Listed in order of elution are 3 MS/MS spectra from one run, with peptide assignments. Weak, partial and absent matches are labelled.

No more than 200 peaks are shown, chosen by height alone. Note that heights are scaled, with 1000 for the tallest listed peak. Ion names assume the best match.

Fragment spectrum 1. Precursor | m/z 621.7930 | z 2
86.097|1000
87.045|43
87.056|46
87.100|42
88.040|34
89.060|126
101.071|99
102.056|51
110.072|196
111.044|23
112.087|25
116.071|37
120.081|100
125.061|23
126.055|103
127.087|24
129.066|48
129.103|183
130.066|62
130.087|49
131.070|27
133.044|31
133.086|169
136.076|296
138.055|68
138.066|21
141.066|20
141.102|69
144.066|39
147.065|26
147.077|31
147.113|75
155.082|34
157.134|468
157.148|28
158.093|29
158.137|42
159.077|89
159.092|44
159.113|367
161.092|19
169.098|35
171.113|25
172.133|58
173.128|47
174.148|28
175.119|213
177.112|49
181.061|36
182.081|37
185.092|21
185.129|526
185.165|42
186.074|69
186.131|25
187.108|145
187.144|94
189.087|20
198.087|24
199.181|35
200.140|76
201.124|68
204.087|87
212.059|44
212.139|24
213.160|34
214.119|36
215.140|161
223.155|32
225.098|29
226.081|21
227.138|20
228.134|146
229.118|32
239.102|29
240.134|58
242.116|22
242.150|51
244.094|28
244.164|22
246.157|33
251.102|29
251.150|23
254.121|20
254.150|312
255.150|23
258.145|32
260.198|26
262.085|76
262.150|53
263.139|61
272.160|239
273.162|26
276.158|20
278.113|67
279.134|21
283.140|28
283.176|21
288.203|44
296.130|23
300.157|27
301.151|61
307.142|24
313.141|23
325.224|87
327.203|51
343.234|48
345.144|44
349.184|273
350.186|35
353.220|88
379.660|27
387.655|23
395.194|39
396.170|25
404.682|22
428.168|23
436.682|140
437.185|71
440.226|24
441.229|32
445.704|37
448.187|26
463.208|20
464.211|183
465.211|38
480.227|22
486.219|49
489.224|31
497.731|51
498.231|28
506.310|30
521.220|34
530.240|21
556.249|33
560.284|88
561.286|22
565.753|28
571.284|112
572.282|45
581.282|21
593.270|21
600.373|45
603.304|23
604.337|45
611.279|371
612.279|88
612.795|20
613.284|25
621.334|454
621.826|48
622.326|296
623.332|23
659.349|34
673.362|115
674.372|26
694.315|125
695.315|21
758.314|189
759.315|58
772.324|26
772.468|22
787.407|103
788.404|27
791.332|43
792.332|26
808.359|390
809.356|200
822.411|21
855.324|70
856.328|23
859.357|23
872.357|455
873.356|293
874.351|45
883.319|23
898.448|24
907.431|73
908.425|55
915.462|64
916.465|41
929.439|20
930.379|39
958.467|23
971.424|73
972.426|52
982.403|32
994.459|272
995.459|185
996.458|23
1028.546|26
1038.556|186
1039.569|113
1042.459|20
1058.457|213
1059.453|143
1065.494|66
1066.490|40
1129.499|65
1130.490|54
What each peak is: 86.097 imm. L/I, 87.056 imm. N, 87.100 imm. L/I M+1, 112.087 imm. R-NH3, 120.081 imm. F, 141.066 int. AS-H2O, 157.134 a2, 158.093 y1-NH3, 158.137 a2 M+1, 159.077 int. AS, 159.113 int. SV-CO, 169.098 int. SV-H2O, 175.119 y1, 185.129 b2, 186.131 b2 M+1, 187.108 int. SV, 214.119 int. VN, 240.134 int. ASV-H2O, 244.164 a3, 254.150 b3-H2O, 255.150 b3-H2O M+1, 258.145 int. ASV, 262.085 int. NM(ox), 262.150 y2, 272.160 b3, 273.162 b3 M+1, 283.140 int. SVN-H2O, 301.151 int. SVN, 349.184 y3, 350.186 y3 M+1, 353.220 b4-H2O, 379.660 y6²⁺, 404.682 y7-CH4SO²⁺, 428.168 y7-NH3²⁺, 436.682 y7²⁺, 437.185 y7²⁺ M+1, 448.187 int. SVNM(ox), 464.211 y4, 465.211 y4 M+1, 486.219 y8²⁺, 521.220 y9-NH3²⁺, 556.249 y10-H2O²⁺, 593.270 y5-H2O, 611.279 y5, 612.279 y5 M+1, 613.284 y5 M+2, 694.315 y6-CH4SO, 695.315 y6-CH4SO M+1, 758.314 y6, 759.315 y6 M+1, 808.359 y7-CH4SO, 809.356 y7-CH4SO M+1, 855.324 y7-NH3, 856.328 y7-NH3 M+1, 872.357 y7, 873.356 y7 M+1, 907.431 y8-CH4SO, 971.424 y8, 972.426 y8 M+1, 994.459 y9-CH4SO, 995.459 y9-CH4SO M+1, 996.458 y9-CH4SO M+2, 1058.457 y9, 1059.453 y9 M+1, 1065.494 y10-CH4SO, 1066.490 y10-CH4SO M+1, 1129.499 y10
Best hit: LASVNM(ox)FN(deam)SSR (confidence 99%)
PTMs: oxidation on M6 and deamidation on N8
Chemical formula: C51H83N15O19S
Precursor error: +0.3 ppm
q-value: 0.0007
Source protein: Glutathione hydrolase (Ggt1, G3HY25)

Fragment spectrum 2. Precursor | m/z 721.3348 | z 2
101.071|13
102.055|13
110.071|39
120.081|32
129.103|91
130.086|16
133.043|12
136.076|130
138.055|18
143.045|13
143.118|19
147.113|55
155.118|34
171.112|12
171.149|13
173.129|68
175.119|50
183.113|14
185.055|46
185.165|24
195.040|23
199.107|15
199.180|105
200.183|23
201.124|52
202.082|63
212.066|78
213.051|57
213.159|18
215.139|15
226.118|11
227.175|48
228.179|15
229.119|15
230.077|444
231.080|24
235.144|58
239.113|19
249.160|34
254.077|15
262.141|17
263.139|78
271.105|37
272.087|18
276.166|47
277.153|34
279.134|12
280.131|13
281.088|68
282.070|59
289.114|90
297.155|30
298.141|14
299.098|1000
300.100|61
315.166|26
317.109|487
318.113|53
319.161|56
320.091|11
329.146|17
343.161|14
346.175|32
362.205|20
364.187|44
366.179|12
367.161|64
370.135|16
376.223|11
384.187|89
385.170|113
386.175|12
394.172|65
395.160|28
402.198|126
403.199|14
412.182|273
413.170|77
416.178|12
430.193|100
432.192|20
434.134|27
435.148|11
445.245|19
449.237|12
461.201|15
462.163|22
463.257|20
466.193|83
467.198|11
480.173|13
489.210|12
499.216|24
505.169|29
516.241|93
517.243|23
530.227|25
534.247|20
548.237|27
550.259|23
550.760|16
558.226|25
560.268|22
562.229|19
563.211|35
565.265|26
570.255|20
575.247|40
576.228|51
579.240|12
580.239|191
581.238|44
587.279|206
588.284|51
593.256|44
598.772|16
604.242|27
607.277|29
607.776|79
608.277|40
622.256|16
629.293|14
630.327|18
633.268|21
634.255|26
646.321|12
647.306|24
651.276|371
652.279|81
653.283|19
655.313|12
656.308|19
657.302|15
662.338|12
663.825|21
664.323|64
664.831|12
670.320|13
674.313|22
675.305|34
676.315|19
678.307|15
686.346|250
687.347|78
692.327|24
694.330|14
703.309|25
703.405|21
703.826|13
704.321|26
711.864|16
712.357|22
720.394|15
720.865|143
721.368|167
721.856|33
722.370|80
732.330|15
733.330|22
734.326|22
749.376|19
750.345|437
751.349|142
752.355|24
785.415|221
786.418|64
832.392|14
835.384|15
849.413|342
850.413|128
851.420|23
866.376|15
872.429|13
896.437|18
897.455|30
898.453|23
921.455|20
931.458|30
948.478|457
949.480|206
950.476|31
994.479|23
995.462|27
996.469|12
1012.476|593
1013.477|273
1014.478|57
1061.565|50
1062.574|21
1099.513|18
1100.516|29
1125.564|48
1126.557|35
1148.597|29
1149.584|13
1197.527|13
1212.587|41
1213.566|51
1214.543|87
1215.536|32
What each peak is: 129.103 y1-H2O, 130.086 y1-NH3, 136.076 imm. Y, 143.118 int. VA-CO, 147.113 y1, 171.112 int. VA, 173.129 int. SI-CO, 183.113 int. SI-H2O, 201.124 int. SI, 202.082 a2, 212.066 b2-H2O, 213.051 b2-NH3, 230.077 b2, 231.080 b2 M+1, 235.144 int. YV-CO, 249.160 int. IY-CO, 262.141 y2, 263.139 int. YV, 277.153 int. IY, 289.114 a3, 299.098 b3-H2O, 300.100 b3-H2O M+1, 317.109 b3, 318.113 b3 M+1, 319.161 y3, 320.091 int. M(ox)GD, 346.175 int. SIY-H2O, 362.205 int. YVV, 364.187 int. SIY, 367.161 y7-NH3²⁺, 376.223 int. IYV, 402.198 a4, 403.199 a4 M+1, 412.182 b4-H2O, 413.170 b4-NH3, 430.193 b4, 432.192 int. VANM(ox), 434.134 int. NM(ox)GD, 463.257 int. SIYV, 466.193 y4, 467.198 y4 M+1, 516.241 y5-CH4SO, 517.243 y5-CH4SO M+1, 562.229 y5-H2O, 563.211 y5-NH3, 565.265 a5, 575.247 b5-H2O, 576.228 b5-NH3, 580.239 y5, 581.238 y5 M+1, 587.279 y6-CH4SO, 588.284 y6-CH4SO M+1, 593.256 b5, 633.268 y6-H2O, 634.255 y6-NH3, 651.276 y6, 652.279 y6 M+1, 653.283 y6 M+2, 655.313 y12-H2O²⁺, 674.313 b6-H2O, 675.305 b6-NH3, 686.346 y7-CH4SO, 687.347 y7-CH4SO M+1, 692.327 b6, 732.330 y7-H2O, 750.345 y7, 751.349 y7 M+1, 752.355 y7 M+2, 785.415 y8-CH4SO, 786.418 y8-CH4SO M+1, 832.392 y8-NH3, 849.413 y8, 850.413 y8 M+1, 851.420 y8 M+2, 948.478 y9-CH4SO, 949.480 y9-CH4SO M+1, 950.476 y9-CH4SO M+2, 1012.476 y9, 1013.477 y9 M+1, 1014.478 y9 M+2, 1061.565 y10-CH4SO, 1062.574 y10-CH4SO M+1, 1125.564 y10, 1126.557 y10 M+1, 1148.597 y11-CH4SO, 1212.587 y11
Best hit: NN(deam)SIYVVANM(ox)GDK (confidence 65%); or N(deam)NSIYVVANM(ox)GDK (confidence 35%)
The doubt is over which residue is modified.
Source protein: Pantetheinase (Vnn1, G3I740)

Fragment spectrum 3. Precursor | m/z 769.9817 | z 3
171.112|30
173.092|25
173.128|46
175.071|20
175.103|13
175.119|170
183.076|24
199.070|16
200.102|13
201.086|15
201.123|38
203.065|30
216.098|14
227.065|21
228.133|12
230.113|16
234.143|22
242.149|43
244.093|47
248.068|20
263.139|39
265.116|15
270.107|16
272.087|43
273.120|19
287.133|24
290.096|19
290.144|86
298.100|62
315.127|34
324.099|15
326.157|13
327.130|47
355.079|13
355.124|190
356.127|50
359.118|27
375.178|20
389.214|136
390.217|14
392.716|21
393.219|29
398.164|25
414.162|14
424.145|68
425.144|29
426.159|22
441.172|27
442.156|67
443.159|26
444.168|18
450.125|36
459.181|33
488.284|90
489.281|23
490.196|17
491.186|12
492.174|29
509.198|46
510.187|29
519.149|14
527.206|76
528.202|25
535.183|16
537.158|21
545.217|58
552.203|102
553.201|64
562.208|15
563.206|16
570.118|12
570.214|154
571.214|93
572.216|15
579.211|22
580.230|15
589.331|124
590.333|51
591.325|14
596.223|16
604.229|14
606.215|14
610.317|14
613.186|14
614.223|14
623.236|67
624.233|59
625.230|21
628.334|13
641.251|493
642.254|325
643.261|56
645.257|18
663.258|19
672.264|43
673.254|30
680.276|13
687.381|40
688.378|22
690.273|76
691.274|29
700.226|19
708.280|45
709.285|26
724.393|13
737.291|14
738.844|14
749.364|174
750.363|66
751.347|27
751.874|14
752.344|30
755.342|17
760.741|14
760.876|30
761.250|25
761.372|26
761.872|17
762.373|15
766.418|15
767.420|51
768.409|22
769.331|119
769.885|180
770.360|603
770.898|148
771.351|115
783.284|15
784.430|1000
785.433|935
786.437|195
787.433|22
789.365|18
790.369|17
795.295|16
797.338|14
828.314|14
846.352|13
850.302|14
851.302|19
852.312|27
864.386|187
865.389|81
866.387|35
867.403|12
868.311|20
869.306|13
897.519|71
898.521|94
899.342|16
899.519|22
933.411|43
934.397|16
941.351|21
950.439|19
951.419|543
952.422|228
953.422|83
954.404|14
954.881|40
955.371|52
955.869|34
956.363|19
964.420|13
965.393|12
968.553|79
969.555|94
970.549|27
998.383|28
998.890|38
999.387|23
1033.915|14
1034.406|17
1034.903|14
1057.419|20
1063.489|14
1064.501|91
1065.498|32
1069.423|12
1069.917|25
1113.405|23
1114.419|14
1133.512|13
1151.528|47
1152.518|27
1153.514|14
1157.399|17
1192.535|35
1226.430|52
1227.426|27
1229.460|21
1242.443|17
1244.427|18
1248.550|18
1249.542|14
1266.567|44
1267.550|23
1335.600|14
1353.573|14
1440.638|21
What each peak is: 173.092 a2, 175.119 y1, 183.076 b2-H2O, 201.086 b2, 272.087 int. SSD-H2O, 273.120 y2-NH3, 287.133 a3, 290.096 int. SSD, 290.144 y2, 298.100 b3-NH3, 315.127 b3, 389.214 y3, 390.217 y3 M+1, 426.159 b4-NH3, 488.284 y4, 527.206 b5-NH3, 589.331 y5, 590.333 y5 M+1, 690.273 b6-NH3, 691.274 b6-NH3 M+1, 850.302 b7-H2O, 851.302 b7-NH3, 864.386 y7, 865.389 y7 M+1, 866.387 y7 M+2, 868.311 b7, 933.411 y8-H2O, 934.397 y8-NH3, 951.419 y8, 952.422 y8 M+1, 953.422 y8 M+2, 1064.501 y9, 1065.498 y9 M+1, 1133.512 y10-H2O, 1151.528 y10, 1157.399 b10, 1226.430 b11-H2O, 1227.426 b11-H2O M+1, 1244.427 b11, 1248.550 y11-H2O, 1266.567 y11, 1335.600 y12-H2O, 1353.573 y12, 1440.638 y13
Best hit: EANQTYC[+58.0055]SSDSLSNC[+58.0055]TVVN[+0.9840]R (confidence 90%)
Source protein: CD164 antigen (Cd164, A0A3L7I4Q0)

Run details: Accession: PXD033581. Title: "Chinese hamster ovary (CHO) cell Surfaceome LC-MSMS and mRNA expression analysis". The material is from Cricetulus griseus. Sample details: strain: CHO cells; material: cells; extract: cell surface capture N-glycopeptides (biotin hydrazide, streptavidin, PNGaseF release). The peptides come from proteins digested with trypsin. Analysis was carried out on Q Exactive HF-X.